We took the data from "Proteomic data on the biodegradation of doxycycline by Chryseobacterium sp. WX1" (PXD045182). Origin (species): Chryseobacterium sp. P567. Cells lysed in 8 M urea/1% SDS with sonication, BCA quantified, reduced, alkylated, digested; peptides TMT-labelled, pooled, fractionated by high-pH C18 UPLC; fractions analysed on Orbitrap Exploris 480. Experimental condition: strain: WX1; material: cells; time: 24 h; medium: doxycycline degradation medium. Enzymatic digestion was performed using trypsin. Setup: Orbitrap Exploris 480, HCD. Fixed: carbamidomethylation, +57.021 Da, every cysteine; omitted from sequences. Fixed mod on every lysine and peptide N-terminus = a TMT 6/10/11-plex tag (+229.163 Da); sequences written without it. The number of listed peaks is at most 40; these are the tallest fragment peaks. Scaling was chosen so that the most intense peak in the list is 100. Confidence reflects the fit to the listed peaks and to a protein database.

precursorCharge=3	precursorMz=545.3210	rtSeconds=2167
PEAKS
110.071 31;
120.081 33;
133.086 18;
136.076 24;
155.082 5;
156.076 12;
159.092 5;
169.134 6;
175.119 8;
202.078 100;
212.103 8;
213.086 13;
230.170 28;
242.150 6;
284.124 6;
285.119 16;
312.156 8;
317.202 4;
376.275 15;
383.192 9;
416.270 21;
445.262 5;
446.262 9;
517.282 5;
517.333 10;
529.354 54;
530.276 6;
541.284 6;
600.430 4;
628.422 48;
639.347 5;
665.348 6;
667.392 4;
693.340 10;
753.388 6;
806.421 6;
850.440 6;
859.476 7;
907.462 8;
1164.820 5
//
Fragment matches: 285.119 (y2), 639.347 (y5), 753.388 (y6), 850.440 (y7), 907.462 (y8), 317.202 (b1), 416.270 (b2), 529.354 (b3), 628.422 (b4), 600.430 (a4), 110.071 (imm H), 230.170 (cleaved tag)
Hits:
- SVIVVGPNLQLHE, near certain
Molecular formula: C71[13C]4H125N18[15N]O21; Calculated mass: 1632.9402 Da; Share of listed intensity explained: 39%; Bond coverage: 9 of 12; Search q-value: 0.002; Observed mass: 1632.941 Da; Specificity: one end was not made by the enzyme; Order not fixed by the main ion series: L9-L11, H12-E13